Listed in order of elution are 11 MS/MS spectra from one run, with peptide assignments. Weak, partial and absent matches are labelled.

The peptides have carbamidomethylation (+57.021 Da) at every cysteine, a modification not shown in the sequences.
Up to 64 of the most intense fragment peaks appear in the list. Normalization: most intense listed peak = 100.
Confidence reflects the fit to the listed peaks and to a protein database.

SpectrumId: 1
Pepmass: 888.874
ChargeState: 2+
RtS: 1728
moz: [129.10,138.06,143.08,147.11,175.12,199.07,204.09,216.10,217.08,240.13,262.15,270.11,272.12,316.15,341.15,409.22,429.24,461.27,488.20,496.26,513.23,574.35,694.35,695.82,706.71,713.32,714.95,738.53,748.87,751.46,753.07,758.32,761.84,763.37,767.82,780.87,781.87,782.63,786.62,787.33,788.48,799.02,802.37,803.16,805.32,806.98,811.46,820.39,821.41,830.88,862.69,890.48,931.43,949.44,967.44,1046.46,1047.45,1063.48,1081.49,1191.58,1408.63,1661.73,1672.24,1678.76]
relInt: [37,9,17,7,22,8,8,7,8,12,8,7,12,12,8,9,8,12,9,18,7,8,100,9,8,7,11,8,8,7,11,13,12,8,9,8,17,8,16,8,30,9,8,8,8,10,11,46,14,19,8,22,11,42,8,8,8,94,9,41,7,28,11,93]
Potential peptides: no confident match

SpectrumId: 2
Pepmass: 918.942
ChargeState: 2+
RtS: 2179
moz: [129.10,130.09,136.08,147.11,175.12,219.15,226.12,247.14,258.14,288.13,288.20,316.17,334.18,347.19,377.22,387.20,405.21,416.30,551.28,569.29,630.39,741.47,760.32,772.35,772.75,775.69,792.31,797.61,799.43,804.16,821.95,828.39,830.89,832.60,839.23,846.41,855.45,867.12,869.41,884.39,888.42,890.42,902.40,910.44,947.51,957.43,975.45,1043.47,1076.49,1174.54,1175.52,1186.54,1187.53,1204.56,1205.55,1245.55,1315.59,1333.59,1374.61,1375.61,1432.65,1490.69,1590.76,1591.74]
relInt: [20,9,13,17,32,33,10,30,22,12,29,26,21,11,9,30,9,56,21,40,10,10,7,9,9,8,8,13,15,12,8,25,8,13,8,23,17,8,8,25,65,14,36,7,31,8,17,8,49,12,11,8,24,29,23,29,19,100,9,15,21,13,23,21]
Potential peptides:
1. VFSAVEQTEGNRGN[Deamidated]AEK (prob. 70%)
2. VFSAVEQTEGN[Deamidated]RGNAEK (prob. 25%)
Peak identities (top candidate): {"y1-H2O": 129.10, "y1-NH3": 130.09, "y1": 147.11, "a2": 219.15, "b2": 247.14, "y2-H2O": 258.14, "b3-H2O": 316.17, "b3": 334.18, "y3": 347.19, "a4": 377.22, "b4-H2O": 387.20, "b4": 405.21, "y7-NH3": 772.35, "y8-H2O": 828.39, "y8": 846.41, "y16++": 869.41, "precursor-NH3++": 910.44, "y9-H2O": 957.43, "y9": 975.45, "y10": 1076.49, "y11-H2O": 1186.54, "y11-NH3": 1187.53, "y11": 1204.56, "y12-H2O": 1315.59, "y12": 1333.59, "y13": 1432.65, "b14": 1490.69, "y15": 1590.76}

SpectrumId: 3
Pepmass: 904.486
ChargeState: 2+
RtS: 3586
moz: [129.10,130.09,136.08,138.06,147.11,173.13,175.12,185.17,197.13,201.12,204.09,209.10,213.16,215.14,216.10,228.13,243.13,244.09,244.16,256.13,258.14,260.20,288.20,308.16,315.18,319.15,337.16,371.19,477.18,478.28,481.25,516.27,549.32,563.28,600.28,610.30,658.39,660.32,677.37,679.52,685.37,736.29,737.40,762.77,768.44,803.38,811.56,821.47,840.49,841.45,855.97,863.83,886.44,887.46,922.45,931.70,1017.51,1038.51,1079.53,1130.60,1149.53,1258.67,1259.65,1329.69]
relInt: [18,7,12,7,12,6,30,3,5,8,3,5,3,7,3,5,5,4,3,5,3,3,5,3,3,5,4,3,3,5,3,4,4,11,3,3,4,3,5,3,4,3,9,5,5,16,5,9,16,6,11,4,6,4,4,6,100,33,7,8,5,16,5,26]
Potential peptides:
1. LVQHAQIPSSQACIVR via the M+1 peak (prob. 90%)
Peak identities: {"y1": 175.12, "a2": 185.17, "b2": 213.16, "internal QHA": 337.16, "b4": 478.28, "b5": 549.32, "b6": 677.37, "y9": 1017.51, "y10": 1130.60, "y11": 1258.67, "y12": 1329.69}

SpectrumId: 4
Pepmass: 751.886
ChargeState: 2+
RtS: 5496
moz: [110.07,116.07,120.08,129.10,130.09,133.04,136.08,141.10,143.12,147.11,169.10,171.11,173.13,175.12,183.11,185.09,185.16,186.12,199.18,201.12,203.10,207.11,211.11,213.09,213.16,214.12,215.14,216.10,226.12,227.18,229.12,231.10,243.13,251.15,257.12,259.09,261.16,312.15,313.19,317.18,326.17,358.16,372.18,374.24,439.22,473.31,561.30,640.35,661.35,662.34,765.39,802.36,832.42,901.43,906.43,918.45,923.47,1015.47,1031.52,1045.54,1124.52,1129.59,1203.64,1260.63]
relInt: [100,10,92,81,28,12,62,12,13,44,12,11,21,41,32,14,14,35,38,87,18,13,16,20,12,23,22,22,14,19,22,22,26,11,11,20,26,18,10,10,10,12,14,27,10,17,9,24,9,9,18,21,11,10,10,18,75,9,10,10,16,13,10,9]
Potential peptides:
1. EVTEEDDVLVLNK (prob. 80%)
2. anything else (prob. 20%)
Peak identities: {"y1-H2O": 129.10, "y1-NH3": 130.09, "y1": 147.11, "a2": 201.12, "b2-H2O": 211.11, "b2": 229.12, "y2": 261.16, "b3-H2O": 312.15, "y3": 374.24, "y4": 473.31}

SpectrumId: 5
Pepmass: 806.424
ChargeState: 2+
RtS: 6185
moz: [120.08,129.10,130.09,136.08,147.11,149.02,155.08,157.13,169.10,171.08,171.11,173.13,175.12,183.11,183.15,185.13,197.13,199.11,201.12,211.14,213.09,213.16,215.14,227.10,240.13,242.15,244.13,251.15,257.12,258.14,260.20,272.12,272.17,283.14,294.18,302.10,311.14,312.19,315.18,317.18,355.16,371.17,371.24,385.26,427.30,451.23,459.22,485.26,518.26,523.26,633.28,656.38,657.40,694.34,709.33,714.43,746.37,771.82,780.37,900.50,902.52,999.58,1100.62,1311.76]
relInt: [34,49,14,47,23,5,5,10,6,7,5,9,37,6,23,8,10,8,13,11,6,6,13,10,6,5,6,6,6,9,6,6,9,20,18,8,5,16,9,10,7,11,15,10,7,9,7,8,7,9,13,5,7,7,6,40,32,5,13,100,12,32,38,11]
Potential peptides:
1. N[Deamidated]GEPLTVWGSGKPLR (prob. 95%)
Peak identities: {"y1": 175.12, "internal PLT-H2O": 294.18, "b3": 302.10, "internal PLT": 312.19, "y3": 385.26, "y6": 657.40, "b7-H2O": 694.34, "y7": 714.43, "y8": 900.50, "y9": 999.58, "y10": 1100.62}

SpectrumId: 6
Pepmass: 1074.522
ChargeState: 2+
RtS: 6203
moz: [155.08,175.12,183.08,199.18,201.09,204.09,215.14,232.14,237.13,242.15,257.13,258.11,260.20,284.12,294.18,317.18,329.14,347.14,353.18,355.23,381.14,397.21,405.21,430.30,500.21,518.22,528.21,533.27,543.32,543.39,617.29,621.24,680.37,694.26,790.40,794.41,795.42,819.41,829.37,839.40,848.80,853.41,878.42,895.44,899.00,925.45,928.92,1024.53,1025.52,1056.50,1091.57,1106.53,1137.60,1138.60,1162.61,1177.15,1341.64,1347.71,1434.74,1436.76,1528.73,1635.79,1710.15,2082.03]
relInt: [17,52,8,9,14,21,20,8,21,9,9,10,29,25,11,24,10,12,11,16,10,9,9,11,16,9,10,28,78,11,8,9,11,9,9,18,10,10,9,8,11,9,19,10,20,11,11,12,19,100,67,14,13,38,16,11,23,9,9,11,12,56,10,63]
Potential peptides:
1. EAESFM[Oxidation]AQVIVMNHPGEIK via the M+2 peak (prob. 80%)
2. EAESFM[Oxidation]AQ[Deamidated]VIVMNHPGEIK via the M+1 peak (prob. 5%)
Peak identities (top candidate): {"b2-H2O": 183.08, "b2": 201.09, "y2": 260.20, "y5": 543.32, "y6": 680.37, "y7": 794.41, "y8": 925.45, "y9": 1024.53, "y10": 1137.60, "y10 13C": 1138.60, "y12-NH3": 1347.71}

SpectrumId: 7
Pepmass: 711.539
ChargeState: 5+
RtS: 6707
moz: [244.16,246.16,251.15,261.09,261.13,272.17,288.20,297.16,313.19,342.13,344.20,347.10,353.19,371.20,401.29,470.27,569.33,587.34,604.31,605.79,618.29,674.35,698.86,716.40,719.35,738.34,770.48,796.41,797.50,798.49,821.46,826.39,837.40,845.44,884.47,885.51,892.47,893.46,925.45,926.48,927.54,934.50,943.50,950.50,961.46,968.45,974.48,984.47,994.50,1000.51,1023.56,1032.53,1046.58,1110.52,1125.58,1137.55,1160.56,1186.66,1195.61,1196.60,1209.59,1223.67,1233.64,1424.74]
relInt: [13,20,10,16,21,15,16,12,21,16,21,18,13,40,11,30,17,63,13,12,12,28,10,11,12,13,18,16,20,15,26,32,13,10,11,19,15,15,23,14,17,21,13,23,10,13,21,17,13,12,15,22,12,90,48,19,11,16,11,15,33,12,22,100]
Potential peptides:
1. IM[Oxidation]PSKPVFLTCHDLGCNHYQYEEFVVHSK via the M+2 peak (prob. 80%)
2. anything else (prob. 20%)
Peak identities: {"b2": 261.13, "y3-H2O": 353.19, "y3": 371.20, "y4": 470.27, "y5": 569.33, "y6": 716.40, "y7": 845.44, "y8": 974.48, "y9": 1137.55}

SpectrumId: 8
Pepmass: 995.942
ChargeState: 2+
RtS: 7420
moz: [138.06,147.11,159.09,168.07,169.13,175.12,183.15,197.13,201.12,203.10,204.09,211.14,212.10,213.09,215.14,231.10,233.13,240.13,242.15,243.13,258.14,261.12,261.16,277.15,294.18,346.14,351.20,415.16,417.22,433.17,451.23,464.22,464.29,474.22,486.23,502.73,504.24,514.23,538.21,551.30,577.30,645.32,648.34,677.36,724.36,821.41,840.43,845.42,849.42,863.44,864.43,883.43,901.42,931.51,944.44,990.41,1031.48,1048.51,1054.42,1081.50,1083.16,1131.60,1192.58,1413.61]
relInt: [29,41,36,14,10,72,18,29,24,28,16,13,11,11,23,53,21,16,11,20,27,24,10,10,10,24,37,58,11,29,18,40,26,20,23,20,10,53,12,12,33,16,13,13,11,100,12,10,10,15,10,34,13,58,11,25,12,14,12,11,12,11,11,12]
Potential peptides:
1. TEFSSLEDAM[Oxidation]NTALGMEK via the M+1 peak (prob. 90%)
Peak identities: {"y1": 147.11, "a2": 203.10, "b2-H2O": 213.09, "b2": 231.10, "internal ALG": 242.15, "y2-H2O": 258.14, "y4": 464.22, "y5": 577.30, "y6": 648.34, "y8-H2O": 845.42, "y8": 863.44, "y10": 1081.50, "b13": 1413.61}

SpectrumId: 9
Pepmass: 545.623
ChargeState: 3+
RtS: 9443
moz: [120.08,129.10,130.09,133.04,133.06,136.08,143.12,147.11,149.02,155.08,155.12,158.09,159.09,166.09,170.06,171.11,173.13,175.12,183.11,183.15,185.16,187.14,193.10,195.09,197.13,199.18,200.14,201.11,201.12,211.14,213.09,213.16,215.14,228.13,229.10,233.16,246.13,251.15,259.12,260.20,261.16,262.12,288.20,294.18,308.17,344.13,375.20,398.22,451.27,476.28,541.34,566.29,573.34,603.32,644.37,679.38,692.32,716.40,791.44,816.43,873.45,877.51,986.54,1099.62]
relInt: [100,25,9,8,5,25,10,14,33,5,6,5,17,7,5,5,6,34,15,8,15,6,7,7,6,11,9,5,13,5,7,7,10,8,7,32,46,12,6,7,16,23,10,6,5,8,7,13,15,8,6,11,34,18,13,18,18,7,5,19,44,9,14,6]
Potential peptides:
1. CLFNLIGHLDYIR via the M+1 peak (prob. 98%)
Peak identities: {"F immonium": 120.08, "a1": 133.04, "Y immonium": 136.08, "y1-NH3": 158.09, "y1": 175.12, "a2": 246.13, "y2": 288.20, "internal IGH": 308.17, "internal LFN": 375.20, "y3": 451.27, "y4": 566.29, "y5": 679.38, "y6": 816.43, "y7": 873.45, "y8": 986.54, "y9": 1099.62}

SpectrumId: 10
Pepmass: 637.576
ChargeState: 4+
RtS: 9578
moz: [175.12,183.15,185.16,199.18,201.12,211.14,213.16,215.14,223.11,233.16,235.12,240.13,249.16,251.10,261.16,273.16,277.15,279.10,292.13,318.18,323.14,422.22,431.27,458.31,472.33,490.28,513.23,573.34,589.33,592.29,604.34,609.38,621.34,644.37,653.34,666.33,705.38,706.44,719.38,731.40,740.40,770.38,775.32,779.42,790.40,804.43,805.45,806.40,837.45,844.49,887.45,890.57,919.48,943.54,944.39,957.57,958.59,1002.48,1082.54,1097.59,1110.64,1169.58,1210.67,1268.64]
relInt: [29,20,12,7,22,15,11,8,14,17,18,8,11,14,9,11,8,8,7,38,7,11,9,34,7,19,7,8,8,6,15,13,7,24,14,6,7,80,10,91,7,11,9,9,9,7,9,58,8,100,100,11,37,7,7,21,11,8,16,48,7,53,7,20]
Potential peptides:
1. KVPASEQFDYLVSYLSDEATKR via the M+1 peak (prob. 99%)
Peak identities: {"y1": 175.12, "b2-NH3": 211.14, "internal PASEQ": 513.23, "y5": 604.34, "y6": 719.38, "b7": 740.40, "y7": 806.40, "b8": 887.45, "y8": 919.48, "b9": 1002.48, "y9": 1082.54, "y10": 1169.58, "y11": 1268.64}

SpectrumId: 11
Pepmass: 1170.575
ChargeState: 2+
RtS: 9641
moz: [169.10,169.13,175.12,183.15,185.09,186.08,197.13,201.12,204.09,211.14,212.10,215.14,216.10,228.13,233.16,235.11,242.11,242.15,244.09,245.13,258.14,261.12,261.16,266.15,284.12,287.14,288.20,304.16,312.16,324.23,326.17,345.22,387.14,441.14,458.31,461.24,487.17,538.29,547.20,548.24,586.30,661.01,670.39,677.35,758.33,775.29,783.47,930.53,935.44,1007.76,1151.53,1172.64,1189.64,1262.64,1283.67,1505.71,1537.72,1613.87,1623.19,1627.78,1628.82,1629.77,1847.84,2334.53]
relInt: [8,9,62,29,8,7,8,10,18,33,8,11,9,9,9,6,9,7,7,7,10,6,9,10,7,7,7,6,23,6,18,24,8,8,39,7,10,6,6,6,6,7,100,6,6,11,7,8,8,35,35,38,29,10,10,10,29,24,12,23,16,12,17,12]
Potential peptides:
1. TNGNTGM[Oxidation]SFIQNQFIPDLAVR via the M+1 peak (prob. 80%)
2. TNGN[Deamidated]TGM[Oxidation]SFIQNQFIPDLAVR (prob. 5%)
3. anything else (prob. 15%)
Peak identities (top candidate): {"y1": 175.12, "b2": 216.10, "internal IPD": 326.17, "y3": 345.22, "y4": 458.31, "y6": 670.39, "y7": 783.47, "y8": 930.53, "y10": 1172.64, "y11-NH3": 1283.67}

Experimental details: Derived from Schistosoma mansoni. The sample: material: male posterior third (back end); time: adult, 45 days after mouse infection; sex: male. The proteins had been digested by trypsin.